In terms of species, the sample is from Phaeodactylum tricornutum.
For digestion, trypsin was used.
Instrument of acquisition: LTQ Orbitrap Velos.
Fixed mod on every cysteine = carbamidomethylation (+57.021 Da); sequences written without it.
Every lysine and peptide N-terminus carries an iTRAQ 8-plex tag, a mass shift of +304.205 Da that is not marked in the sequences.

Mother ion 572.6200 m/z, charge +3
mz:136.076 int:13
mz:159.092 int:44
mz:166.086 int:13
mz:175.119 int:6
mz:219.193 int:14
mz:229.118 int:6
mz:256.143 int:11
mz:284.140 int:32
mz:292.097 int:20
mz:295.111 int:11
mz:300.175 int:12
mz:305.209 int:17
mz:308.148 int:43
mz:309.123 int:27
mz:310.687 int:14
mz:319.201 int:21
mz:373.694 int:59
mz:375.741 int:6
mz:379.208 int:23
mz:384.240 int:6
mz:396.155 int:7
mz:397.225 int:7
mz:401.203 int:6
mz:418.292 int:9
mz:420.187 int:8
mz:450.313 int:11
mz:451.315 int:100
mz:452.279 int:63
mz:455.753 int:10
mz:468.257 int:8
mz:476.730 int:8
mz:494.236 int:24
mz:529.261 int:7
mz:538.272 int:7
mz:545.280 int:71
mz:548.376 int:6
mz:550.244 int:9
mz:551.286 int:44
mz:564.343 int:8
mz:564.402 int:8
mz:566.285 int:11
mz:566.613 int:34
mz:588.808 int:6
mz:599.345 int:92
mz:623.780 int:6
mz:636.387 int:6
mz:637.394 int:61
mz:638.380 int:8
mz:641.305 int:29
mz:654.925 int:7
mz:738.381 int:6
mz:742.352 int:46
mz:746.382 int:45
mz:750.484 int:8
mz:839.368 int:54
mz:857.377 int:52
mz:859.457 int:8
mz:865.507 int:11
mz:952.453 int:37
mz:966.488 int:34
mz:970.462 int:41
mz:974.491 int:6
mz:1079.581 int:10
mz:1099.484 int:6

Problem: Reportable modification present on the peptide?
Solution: Yes: oxidation on M3.

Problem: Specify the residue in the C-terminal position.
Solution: Arginine, i.e. R.

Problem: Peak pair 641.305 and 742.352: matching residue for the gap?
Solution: Peak-to-peak difference 101.047; matches threonine (T), residue mass 101.048.

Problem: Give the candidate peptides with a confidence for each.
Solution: FFM[Oxidation]LDTFDGFR
Certainty: confident, 99%

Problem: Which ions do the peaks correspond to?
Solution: 175.119 = y1; 229.118 = LD internal; 295.111 = FM[Oxidation] internal; 379.208 = y3; 420.187 = y7-18^2; 452.279 = b1; 476.730 = y8-18^2; 494.236 = y4; 550.244 = y9-18^2; 551.286 = prec-64^3; 566.613 = prec-18^3; 599.345 = b2; 623.780 = y10-18^2; 641.305 = y5; 742.352 = y6; 746.382 = b3; 839.368 = y7-18; 857.377 = y7; 859.457 = b4; 952.453 = y8-18; 970.462 = y8; 974.491 = b5; 1099.484 = y9-18